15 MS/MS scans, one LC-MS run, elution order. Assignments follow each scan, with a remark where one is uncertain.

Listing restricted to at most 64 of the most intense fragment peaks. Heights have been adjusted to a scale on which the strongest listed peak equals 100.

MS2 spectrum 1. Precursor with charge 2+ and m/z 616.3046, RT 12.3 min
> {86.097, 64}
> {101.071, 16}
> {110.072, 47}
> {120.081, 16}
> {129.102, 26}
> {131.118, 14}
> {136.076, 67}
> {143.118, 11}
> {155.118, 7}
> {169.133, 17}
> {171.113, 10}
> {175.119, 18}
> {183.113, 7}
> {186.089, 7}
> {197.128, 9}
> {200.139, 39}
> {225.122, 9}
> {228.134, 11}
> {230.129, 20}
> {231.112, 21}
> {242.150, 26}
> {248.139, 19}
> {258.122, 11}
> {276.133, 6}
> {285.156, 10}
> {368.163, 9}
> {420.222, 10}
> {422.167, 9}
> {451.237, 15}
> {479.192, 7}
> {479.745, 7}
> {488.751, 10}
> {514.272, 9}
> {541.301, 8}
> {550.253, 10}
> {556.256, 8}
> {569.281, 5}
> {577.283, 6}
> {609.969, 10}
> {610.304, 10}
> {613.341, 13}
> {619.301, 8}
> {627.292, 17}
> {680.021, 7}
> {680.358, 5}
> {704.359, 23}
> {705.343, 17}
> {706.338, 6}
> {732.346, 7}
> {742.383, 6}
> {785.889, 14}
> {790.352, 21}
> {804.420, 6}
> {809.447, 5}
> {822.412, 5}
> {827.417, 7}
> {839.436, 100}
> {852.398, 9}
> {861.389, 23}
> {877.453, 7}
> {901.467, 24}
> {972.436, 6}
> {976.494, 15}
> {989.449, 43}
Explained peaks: 86.097 (imm(L/I)), 101.071 (imm(Q)), 136.076 (imm(Y)), 175.119 (y1), 225.122 (b2-NH3), 242.150 (b2), 550.253 (y9-H2O(2+)), 556.256 (y4), 627.292 (y5), 790.352 (y6), 861.389 (y7), 989.449 (y8)
Rank 1: IQQAYASYMR as its M+1 isotope, probability 0.99
Monoisotopic mass: 1229.5863 Da

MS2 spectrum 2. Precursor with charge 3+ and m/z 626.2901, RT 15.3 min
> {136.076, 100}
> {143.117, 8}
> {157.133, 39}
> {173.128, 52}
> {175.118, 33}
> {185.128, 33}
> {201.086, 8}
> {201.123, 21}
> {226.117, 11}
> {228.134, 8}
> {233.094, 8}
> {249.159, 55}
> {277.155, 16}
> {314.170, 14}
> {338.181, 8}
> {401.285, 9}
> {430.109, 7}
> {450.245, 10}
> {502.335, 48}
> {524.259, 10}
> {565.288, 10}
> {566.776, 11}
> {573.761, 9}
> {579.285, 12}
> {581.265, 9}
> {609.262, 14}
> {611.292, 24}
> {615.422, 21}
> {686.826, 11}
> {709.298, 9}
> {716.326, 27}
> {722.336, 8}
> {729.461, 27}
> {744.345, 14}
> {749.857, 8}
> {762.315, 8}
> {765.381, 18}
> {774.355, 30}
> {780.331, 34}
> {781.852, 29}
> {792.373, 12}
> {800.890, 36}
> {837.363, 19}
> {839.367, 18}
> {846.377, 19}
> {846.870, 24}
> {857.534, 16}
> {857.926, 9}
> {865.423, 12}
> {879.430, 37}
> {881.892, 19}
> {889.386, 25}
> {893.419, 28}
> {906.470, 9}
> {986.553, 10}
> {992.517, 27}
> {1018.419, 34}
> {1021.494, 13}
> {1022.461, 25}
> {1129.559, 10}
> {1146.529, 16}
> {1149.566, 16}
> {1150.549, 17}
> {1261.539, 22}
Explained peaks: 136.076 (imm(Y)), 157.133 (a2), 175.118 (y1), 185.128 (b2), 314.170 (b3), 338.181 (y2), 524.259 (y3), 573.761 (y8(2+)), 611.292 (y4), 716.326 (y11(2+)), 774.355 (y5), 781.852 (y12(2+)), 837.363 (y13-H2O(2+)), 846.377 (y13(2+)), 881.892 (y14(2+)), 889.386 (y6), 1018.419 (y7), 1146.529 (y8), 1261.539 (y9)
Rank 1: LAEMGLDKEDYSWYR as its M+1 isotope, probability 0.99
Monoisotopic mass: 1874.8509 Da

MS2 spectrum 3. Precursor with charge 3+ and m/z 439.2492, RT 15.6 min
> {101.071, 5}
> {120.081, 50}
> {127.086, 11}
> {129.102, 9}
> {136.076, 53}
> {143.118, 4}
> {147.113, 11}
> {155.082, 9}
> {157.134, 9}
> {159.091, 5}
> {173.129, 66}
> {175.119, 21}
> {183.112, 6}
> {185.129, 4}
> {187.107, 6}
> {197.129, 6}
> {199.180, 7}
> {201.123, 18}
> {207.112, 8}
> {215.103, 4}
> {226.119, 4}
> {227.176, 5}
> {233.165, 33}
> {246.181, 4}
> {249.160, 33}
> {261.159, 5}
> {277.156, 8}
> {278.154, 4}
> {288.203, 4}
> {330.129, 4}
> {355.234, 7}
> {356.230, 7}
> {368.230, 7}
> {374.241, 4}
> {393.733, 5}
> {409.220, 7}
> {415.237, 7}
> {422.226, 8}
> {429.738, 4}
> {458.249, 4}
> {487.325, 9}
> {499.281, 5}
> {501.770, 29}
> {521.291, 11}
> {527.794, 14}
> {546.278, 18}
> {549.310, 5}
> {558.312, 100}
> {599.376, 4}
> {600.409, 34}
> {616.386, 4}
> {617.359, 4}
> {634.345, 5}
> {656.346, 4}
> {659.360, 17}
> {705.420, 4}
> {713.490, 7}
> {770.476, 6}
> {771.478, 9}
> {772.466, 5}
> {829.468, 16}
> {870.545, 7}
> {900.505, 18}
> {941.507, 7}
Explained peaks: 120.081 (imm(F)), 136.076 (imm(Y)), 175.119 (y1), 226.119 (internal-GPA), 233.165 (a2), 261.159 (b2), 355.234 (internal-AGLL), 409.220 (y3), 415.237 (b4), 499.281 (y9(2+)), 527.794 (y10(2+)), 546.278 (y4), 659.360 (y5), 829.468 (y7), 900.505 (y8)
Rank 1: FIGPAGLLHAYR as its M+1 isotope, probability 0.99
Monoisotopic mass: 1313.7244 Da

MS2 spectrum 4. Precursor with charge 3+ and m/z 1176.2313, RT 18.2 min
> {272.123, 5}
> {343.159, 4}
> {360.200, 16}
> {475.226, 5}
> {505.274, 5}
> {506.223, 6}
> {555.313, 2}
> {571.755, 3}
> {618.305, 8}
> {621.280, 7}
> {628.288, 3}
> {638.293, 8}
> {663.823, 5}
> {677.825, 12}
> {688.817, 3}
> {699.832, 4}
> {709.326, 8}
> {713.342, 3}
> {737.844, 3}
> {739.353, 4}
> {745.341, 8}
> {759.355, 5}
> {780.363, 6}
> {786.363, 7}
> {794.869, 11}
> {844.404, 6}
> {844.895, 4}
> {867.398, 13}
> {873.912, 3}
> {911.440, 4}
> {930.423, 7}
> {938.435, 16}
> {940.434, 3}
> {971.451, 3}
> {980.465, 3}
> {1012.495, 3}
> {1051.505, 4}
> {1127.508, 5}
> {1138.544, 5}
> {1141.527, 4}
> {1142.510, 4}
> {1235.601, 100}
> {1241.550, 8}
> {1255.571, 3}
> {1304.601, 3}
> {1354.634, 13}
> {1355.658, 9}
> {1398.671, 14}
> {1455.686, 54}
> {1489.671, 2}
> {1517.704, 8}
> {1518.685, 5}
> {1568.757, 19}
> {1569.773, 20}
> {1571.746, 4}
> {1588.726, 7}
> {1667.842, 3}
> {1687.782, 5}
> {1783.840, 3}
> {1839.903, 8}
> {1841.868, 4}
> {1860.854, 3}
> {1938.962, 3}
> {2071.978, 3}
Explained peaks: 272.123 (internal-VGD), 343.159 (internal-AVGD), 360.200 (y3), 475.226 (y4), 618.305 (y12(2+)), 628.288 (b11(2+)), 638.293 (y5), 677.825 (b12(2+)), 699.832 (y13(2+)), 709.326 (y6), 759.355 (b13(2+)), 780.363 (y7), 786.363 (b14-NH3(2+)), 794.869 (b14(2+)), 844.404 (b15(2+)), 867.398 (y8), 911.440 (y18-H2O(2+)), 930.423 (b17(2+)), 938.435 (y9), 971.451 (b18-NH3(2+)), 1051.505 (y10), 1138.544 (y11), 1235.601 (y12), 1255.571 (b11), 1354.634 (b12), 1398.671 (y13), 1455.686 (y14), 1517.704 (b13), 1568.757 (y15), 1569.773 (y15 iso1), 1588.726 (b14), 1667.842 (y16), 1687.782 (b15), 1839.903 (y18), 1938.962 (y19), 2071.978 (b19)
Rank 1: VNS[Dehydrated]M[Oxidation]YQTAQPHVYAVGDVIGYPSLASAAYDQGR, probability 0.55 / VNSM[Oxidation]YQT[Dehydrated]AQPHVYAVGDVIGYPSLASAAYDQGR, probability 0.20 / another sequence or form, probability 0.25

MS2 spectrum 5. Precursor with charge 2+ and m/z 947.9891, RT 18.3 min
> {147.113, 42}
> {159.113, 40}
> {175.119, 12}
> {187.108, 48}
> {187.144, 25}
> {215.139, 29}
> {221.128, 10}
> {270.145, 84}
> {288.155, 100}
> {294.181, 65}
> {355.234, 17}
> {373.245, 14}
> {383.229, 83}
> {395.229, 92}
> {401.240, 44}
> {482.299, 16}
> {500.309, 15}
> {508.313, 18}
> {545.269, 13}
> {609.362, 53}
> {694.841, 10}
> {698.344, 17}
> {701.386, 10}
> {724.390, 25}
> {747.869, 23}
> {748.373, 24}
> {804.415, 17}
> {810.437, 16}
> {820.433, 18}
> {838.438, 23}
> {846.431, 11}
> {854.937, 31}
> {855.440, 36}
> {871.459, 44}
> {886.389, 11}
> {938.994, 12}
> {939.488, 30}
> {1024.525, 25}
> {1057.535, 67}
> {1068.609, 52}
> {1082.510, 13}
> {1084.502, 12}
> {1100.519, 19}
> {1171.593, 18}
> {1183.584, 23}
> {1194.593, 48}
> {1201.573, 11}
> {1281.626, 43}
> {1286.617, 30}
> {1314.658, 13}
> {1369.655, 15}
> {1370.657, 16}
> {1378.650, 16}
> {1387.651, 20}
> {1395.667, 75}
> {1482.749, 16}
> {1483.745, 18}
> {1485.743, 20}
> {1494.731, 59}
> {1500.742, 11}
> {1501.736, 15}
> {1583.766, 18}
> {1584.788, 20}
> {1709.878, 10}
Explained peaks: 147.113 (y1), 187.108 (a2), 294.181 (y2), 395.229 (y3), 508.313 (y4), 609.362 (y5), 698.344 (y11(2+)), 724.390 (y6), 747.869 (y12(2+)), 748.373 (y12(2+) iso1), 804.415 (y13(2+)), 871.459 (y7), 1057.535 (y8), 1194.593 (y9), 1281.626 (y10), 1378.650 (y11-NH3), 1395.667 (y11), 1494.731 (y12)
Rank 1: DVALVNSHWFDTITFK as its M+2 isotope, probability 0.99
Monoisotopic mass: 1891.9468 Da

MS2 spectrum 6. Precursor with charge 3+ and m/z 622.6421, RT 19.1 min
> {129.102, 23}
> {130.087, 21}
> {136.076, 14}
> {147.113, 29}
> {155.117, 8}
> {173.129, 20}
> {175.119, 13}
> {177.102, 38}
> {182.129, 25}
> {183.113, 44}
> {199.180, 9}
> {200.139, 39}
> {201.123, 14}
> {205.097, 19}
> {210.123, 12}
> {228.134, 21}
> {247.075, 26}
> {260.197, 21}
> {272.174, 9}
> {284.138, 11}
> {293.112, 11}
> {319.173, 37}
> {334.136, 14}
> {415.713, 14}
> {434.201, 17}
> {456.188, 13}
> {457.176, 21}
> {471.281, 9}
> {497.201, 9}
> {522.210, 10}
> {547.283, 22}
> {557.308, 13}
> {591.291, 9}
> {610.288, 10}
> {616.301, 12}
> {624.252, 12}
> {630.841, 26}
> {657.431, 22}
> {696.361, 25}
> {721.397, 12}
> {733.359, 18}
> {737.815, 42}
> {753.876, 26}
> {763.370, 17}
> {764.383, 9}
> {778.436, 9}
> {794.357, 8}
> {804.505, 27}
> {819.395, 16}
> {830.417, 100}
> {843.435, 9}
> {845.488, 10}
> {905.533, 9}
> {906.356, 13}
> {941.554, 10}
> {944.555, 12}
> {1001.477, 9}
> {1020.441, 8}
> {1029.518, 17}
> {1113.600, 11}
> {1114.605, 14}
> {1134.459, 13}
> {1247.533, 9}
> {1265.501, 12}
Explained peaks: 129.102 (y1-H2O), 130.087 (y1-NH3), 147.113 (y1), 177.102 (internal-FG-CO), 200.139 (a2), 205.097 (internal-FG), 210.123 (b2-H2O), 228.134 (b2), 247.075 (internal-MD), 260.197 (y2), 456.188 (b4-H2O), 457.176 (b4-NH3), 471.281 (y8(2+)), 522.210 (b9-H2O(2+)), 557.308 (y10(2+)), 616.301 (parent-H2O(3+)), 624.252 (b11-H2O(2+)), 630.841 (y11(2+)), 657.431 (y6), 696.361 (y12(2+)), 737.815 (b13-H2O(2+)), 753.876 (y13(2+)), 794.357 (b14-H2O(2+)), 804.505 (y7), 819.395 (y14(2+)), 906.356 (b8-H2O), 941.554 (y8), 1113.600 (y10), 1114.605 (y10 iso1), 1265.501 (b11)
Rank 1: QVMDMFGDHFGLNIIK as its M+1 isotope, probability 0.99
Monoisotopic mass: 1863.9012 Da

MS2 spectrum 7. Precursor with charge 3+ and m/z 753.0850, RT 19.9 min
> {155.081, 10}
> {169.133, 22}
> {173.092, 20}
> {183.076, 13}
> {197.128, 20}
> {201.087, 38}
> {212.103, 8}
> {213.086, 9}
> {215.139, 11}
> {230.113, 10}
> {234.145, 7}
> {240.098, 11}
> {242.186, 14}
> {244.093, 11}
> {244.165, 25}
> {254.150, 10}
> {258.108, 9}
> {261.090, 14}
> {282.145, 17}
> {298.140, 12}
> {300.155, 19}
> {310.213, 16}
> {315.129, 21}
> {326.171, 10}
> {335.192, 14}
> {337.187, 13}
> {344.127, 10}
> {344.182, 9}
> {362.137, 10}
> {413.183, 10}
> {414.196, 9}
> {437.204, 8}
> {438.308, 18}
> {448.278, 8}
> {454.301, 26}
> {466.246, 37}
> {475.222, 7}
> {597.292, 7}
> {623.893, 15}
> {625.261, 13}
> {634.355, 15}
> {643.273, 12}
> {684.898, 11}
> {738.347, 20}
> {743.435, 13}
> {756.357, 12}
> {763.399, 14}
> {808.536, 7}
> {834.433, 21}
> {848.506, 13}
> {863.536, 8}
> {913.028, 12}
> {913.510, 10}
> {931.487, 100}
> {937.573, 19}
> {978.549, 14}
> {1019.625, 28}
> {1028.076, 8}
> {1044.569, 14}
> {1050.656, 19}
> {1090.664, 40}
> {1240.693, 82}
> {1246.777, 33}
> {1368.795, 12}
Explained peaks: 169.133 (internal-PV-CO), 173.092 (a2), 183.076 (b2-H2O), 197.128 (internal-PV), 201.087 (b2), 215.139 (internal-TI), 234.145 (y2), 242.186 (internal-IK), 261.090 (internal-ME), 282.145 (b3-H2O), 298.140 (internal-PAE), 300.155 (b3), 310.213 (internal-PVL), 326.171 (internal-ETI-H2O), 335.192 (y3), 344.127 (internal-MET-H2O), 344.182 (internal-ETI), 362.137 (internal-MET), 413.183 (b4-H2O), 438.308 (internal-IKPV), 448.278 (y4), 466.246 (y8(2+)), 475.222 (internal-METI), 634.355 (y5), 643.273 (b6-H2O), 684.898 (y12(2+)), 756.357 (b7-H2O), 763.399 (y6), 834.433 (y7), 848.506 (y15(2+)), 913.028 (y16(2+)), 931.487 (y8), 978.549 (y17(2+)), 1028.076 (y18(2+)), 1044.569 (y9), 1240.693 (y11), 1368.795 (y12)
Rank 1: EAVMETIIKPVLPAEWLTSK as its M+2 isotope, probability 0.99
Monoisotopic mass: 2254.2283 Da

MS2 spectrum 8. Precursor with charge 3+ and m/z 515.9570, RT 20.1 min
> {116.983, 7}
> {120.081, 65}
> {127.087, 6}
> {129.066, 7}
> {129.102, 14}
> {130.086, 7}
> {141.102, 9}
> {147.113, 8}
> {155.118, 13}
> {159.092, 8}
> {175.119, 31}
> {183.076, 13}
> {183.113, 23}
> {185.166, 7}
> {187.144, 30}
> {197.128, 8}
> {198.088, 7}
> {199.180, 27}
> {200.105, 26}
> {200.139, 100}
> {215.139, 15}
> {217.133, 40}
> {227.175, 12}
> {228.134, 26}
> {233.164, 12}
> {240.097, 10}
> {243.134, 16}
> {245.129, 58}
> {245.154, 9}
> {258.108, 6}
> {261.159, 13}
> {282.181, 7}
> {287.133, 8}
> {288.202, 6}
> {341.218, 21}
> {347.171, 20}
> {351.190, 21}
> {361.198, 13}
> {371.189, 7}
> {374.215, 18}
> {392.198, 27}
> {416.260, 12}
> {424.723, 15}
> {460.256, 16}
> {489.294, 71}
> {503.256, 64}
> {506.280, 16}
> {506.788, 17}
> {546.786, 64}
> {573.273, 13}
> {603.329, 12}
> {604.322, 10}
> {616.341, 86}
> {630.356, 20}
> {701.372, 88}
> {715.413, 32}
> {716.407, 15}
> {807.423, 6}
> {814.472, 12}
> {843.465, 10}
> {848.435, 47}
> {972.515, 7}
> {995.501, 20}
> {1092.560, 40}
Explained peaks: 120.081 (imm(F)), 175.119 (y1), 183.076 (b2-NH3), 200.105 (b2), 341.218 (internal-QVL), 347.171 (b3), 374.215 (y3), 460.256 (b4), 503.256 (y4), 616.341 (y5), 715.413 (y6), 843.465 (y7), 972.515 (y8)
Rank 1: AQFLLEQVLEQAR as its M+1 isotope, probability 0.99
Monoisotopic mass: 1543.8358 Da

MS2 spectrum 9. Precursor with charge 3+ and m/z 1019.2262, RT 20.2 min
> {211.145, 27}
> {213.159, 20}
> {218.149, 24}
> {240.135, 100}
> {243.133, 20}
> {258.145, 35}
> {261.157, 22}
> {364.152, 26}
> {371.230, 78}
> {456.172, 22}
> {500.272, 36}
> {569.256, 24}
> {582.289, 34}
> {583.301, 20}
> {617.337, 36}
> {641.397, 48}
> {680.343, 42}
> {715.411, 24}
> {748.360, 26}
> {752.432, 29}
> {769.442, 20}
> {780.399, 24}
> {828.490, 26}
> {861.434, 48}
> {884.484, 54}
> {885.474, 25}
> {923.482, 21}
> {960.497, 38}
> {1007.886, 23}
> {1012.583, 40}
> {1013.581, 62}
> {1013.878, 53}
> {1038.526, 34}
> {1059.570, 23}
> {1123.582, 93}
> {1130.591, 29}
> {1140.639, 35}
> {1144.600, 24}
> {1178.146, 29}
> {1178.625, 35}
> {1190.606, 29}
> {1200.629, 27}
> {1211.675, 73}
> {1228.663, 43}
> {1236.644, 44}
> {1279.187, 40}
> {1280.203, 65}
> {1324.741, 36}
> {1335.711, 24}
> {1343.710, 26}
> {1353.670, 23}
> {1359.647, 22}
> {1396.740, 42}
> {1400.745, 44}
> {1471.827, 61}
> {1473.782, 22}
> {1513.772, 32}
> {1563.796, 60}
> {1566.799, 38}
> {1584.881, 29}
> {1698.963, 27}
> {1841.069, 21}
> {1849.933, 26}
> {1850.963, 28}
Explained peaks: 218.149 (y2), 240.135 (b2-H2O), 258.145 (b2), 371.230 (b3), 500.272 (b4), 583.301 (b5-H2O), 641.397 (y6), 752.432 (y7-NH3), 884.484 (y8), 1012.583 (y9), 1013.581 (y9 iso1), 1140.639 (y10), 1211.675 (y11), 1471.827 (y13)
Rank 1: EKLETTDVDLAAALLFLAQKDQPLNVAK as its M+1 isotope, probability 0.90
Monoisotopic mass: 3053.6649 Da

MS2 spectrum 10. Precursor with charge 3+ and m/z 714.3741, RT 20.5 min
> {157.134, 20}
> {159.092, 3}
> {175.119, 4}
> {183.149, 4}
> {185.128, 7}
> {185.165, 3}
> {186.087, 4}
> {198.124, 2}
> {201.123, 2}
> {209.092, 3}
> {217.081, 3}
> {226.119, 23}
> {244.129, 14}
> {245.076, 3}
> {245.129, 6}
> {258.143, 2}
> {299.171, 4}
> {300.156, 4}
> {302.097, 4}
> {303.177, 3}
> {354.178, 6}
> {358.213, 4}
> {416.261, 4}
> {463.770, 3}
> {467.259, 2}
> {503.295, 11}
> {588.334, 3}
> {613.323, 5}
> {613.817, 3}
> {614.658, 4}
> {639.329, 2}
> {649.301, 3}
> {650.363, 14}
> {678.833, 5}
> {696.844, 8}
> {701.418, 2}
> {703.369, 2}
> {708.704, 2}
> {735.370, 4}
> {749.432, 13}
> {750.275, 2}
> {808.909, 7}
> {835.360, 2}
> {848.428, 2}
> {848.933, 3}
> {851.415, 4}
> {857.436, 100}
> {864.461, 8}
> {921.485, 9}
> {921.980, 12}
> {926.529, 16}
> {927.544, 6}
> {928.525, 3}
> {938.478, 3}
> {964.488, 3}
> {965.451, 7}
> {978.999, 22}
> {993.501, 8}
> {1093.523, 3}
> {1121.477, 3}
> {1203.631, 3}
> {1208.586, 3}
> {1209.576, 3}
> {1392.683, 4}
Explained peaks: no assignments
Rank 1: not identified

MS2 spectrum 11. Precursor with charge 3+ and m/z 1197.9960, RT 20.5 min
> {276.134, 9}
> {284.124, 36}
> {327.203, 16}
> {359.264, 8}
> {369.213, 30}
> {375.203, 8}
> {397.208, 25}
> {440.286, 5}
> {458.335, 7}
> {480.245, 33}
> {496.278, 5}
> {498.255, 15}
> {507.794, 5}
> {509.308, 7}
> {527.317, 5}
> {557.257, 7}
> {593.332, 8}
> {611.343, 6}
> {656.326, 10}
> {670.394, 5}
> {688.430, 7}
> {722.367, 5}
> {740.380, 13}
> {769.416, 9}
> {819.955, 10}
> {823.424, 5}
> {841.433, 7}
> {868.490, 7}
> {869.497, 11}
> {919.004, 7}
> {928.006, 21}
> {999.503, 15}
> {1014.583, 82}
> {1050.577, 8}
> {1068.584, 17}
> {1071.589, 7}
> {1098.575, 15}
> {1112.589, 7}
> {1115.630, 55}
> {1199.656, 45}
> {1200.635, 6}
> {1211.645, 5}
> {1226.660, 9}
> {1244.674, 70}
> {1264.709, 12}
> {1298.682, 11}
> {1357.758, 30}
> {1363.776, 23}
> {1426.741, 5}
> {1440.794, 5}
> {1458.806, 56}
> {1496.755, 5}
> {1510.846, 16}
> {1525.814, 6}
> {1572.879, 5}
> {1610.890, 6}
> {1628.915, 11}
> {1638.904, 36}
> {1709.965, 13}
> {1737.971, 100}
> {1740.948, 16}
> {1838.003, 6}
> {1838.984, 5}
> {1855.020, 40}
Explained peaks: 327.203 (b3), 440.286 (b4), 509.308 (b5-H2O), 527.317 (b5), 1050.577 (b10-H2O), 1068.584 (b10), 1264.709 (b12), 1363.776 (b13), 1510.846 (b14)
Rank 1: VLNLSLGFSHPVVFEIPQGITIETPTQTEVVVK, probability 0.60 / another sequence or form, probability 0.40

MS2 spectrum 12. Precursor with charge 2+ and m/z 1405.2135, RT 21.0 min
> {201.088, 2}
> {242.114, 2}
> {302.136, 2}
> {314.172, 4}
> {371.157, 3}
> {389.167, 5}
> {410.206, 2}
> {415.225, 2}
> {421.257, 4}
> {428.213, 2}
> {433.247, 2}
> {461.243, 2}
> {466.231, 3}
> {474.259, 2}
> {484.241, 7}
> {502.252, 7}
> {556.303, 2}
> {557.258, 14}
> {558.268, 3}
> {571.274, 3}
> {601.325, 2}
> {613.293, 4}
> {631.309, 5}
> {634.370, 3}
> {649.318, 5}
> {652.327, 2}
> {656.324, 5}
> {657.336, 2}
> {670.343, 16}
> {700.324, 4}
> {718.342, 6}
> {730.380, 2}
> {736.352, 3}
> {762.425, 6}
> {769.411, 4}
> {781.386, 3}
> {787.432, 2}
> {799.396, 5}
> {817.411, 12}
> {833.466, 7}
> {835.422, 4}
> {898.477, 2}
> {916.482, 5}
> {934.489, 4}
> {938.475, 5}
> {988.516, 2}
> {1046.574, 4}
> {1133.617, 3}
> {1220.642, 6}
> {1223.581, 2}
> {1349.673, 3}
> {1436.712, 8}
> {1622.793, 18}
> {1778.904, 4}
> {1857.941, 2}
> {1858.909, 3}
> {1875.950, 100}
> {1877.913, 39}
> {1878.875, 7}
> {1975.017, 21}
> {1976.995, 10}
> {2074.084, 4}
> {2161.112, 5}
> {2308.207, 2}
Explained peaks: 242.114 (b3-H2O), 302.136 (internal-TAE), 314.172 (internal-AEL), 371.157 (b4-H2O), 389.167 (b4), 421.257 (y3), 461.243 (internal-AELF), 474.259 (a5), 484.241 (b5-H2O), 502.252 (b5), 631.309 (b6-H2O), 634.370 (y5), 649.318 (b6), 762.425 (y7), 833.466 (y8), 1046.574 (y11), 1133.617 (y12), 1220.642 (y13), 1349.673 (y14)
Rank 1: STAELFTVVPGVWAESSGGVAGANVFVR as its M+2 isotope, probability 0.90
Monoisotopic mass: 2806.4290 Da

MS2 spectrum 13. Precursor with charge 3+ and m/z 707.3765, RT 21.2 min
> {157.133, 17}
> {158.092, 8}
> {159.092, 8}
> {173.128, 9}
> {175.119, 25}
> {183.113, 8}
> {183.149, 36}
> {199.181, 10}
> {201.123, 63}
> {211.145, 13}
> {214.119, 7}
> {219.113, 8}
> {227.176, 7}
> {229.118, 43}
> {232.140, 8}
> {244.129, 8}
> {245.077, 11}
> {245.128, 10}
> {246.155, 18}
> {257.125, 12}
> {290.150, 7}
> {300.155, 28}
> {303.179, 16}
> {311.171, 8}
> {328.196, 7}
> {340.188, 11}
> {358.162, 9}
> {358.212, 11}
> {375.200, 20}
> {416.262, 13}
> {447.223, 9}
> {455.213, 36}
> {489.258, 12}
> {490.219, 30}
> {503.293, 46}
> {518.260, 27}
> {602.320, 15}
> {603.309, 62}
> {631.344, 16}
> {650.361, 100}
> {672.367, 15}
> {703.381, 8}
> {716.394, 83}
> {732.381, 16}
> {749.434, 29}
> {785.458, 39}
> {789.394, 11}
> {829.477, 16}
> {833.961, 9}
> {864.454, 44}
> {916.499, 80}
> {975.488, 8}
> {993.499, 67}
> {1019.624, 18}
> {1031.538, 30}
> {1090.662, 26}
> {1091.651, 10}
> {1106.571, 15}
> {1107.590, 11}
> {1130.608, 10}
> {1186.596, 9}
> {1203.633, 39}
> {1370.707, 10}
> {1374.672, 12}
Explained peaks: 158.092 (y1-NH3), 175.119 (y1), 199.181 (internal-II-CO), 201.123 (a2), 219.113 (internal-AF), 227.176 (internal-II), 229.118 (b2), 245.077 (internal-DE), 246.155 (y2), 290.150 (internal-AFA), 300.155 (b3), 358.162 (internal-IDE), 375.200 (y3), 447.223 (b4), 518.260 (b5), 603.309 (y5), 631.344 (b6), 716.394 (y6), 829.477 (y7), 1031.538 (y9), 1130.608 (y10), 1374.672 (y12)
Rank 1: DLAFAIIDEVDSILIDEAR as its M+2 isotope, probability 0.99
Monoisotopic mass: 2117.0892 Da
Further peaks fit a co-eluting peptide: AIDKPFIMPIEDVFSIAGR, 3+, precursor 707.05. Ions: 232.140 (y2), 303.179 (y3), 416.262 (y4), 503.293 (y5), 650.361 (y6), 672.367 (b6), 749.434 (y7), 785.458 (b7), 864.454 (y8), 916.499 (b8), 993.499 (y9), 1203.633 (y11), 1370.707 (b12)

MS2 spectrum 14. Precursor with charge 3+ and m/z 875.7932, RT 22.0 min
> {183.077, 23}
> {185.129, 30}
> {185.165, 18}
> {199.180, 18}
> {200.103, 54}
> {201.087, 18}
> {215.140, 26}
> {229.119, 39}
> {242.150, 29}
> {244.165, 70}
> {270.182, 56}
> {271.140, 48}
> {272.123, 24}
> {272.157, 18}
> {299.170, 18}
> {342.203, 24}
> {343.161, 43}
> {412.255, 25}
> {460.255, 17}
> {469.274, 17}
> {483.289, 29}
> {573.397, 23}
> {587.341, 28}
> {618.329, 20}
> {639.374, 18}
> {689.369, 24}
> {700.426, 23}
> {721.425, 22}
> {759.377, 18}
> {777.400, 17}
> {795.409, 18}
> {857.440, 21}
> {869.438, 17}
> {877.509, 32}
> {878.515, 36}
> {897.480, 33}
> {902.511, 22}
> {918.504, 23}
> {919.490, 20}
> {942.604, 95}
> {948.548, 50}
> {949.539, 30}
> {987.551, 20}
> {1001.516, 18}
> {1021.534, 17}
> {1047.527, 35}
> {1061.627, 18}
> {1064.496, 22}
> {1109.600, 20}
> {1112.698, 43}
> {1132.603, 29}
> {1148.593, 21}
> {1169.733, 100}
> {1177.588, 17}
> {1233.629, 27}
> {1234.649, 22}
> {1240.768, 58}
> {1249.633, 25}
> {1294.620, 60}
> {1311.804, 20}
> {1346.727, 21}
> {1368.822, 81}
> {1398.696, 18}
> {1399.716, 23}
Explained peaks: 244.165 (y2), 272.157 (b3), 342.203 (y6-NH3(2+)), 460.255 (internal-ALQF), 469.274 (y4-NH3), 587.341 (y5), 618.329 (b6), 689.369 (b7), 700.426 (y6), 759.377 (b8-NH3), 795.409 (y14-NH3(2+)), 857.440 (b9-H2O), 918.504 (y8), 1001.516 (b11-H2O), 1047.527 (y9), 1132.603 (b12), 1148.593 (y10), 1177.588 (y22(2+)), 1249.633 (y11)
Rank 1: SALQFAASVGSLMITTEAM[Oxidation]ITELPK, probability 0.90
Monoisotopic mass: 2624.3441 Da

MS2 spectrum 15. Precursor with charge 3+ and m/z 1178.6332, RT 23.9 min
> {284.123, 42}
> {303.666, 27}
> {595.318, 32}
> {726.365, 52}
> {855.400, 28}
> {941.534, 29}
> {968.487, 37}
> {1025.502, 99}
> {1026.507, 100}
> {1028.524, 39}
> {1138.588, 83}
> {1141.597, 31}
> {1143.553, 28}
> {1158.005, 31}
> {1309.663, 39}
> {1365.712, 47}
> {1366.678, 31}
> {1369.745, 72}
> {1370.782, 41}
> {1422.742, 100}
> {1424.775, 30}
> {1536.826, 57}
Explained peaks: 284.123 (internal-PGE), 595.318 (y5), 726.365 (y6), 855.400 (y7), 968.487 (y8), 1025.502 (y9), 1026.507 (y9 iso1), 1138.588 (y10), 1365.712 (y13), 1369.745 (b13), 1422.742 (y14)
Rank 1: IIDSTGALELKDIPGEMLVLGGGIIGLEMGTVYR as its M+3 isotope, probability 0.85 / another sequence or form, probability 0.15
Monoisotopic mass: 3529.8776 Da

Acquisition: Sample details: organism: unclassified Chromatiaceae bacterium; strain: isolate SS13; material: cells. The peptides result from digestion with trypsin. Recorded on Q Exactive HF.